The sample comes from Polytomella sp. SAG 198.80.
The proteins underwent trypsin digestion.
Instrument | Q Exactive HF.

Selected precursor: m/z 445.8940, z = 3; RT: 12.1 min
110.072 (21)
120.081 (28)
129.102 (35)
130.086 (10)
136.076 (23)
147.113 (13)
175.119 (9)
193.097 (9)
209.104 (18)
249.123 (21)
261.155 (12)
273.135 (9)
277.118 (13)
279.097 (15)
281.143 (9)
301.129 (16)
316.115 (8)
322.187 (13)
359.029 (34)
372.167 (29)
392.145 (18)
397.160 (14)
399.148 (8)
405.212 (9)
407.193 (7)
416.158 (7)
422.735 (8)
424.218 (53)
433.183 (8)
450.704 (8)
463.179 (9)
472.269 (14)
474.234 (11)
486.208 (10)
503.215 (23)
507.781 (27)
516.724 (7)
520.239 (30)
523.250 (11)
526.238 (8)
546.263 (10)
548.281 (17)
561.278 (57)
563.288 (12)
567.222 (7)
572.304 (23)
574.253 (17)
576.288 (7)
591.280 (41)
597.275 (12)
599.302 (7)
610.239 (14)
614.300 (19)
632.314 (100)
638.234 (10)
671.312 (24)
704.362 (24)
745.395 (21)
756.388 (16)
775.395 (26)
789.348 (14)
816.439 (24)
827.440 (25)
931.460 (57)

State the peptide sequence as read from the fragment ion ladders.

Precursor (3+) at m/z 445.8940: neutral mass 1334.660 Da.

The y ions, taken from the C-terminus, build up from water plus a proton (19.018):
y1 147.113: +128.095 = K
y2 261.155: +114.042 = N
y3 424.218: +163.063 = Y
y4 561.278: +137.060 = H
y5 632.314: +71.036 = A
y6 745.395: +113.081 = L/I
y7 816.439: +71.044 = A
y8 931.460: +115.021 = D
Gap from the last y ion to MH+: 404.21 = a stretch that the mass alone does not identify

The b series is read from the N-terminus and starts from a proton (1.007):
b 405.212: +404.205 = a stretch that the mass alone does not identify
b 520.239: +115.027 = D
b 591.280: +71.041 = A
b 704.362: +113.082 = L/I
b 775.395: +71.033 = A

From these steps alone: [404.205 Da]DALAHYNK. Leu and Ile weigh the same, so both are written L.

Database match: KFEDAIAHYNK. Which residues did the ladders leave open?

404.205: KFE, 404.206 by calculation
Its calculated mass is 1334.662 Da, and the precursor gives 1334.660.

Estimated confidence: 0.99
Matched peaks:
110.072	immonium H
120.081	immonium F
129.102	y1-H2O
130.086	y1-NH3
136.076	immonium Y
147.113	y1
209.104	internal AH
249.123	internal FE-CO
261.155	y2
273.135	internal HY-CO
277.118	internal FE
281.143	y4++
301.129	internal HY
316.115	internal EDA
322.187	internal IAH
372.167	internal AHY
392.145	internal FED
405.212	b3
407.193	y3-NH3
424.218	y3
463.179	internal FEDA
486.208	internal AHYN
503.215	b4-NH3
520.239	b4
561.278	y4
574.253	b5-NH3
591.280	b5
632.314	y5
704.362	b6
745.395	y6
775.395	b7
816.439	y7
931.460	y8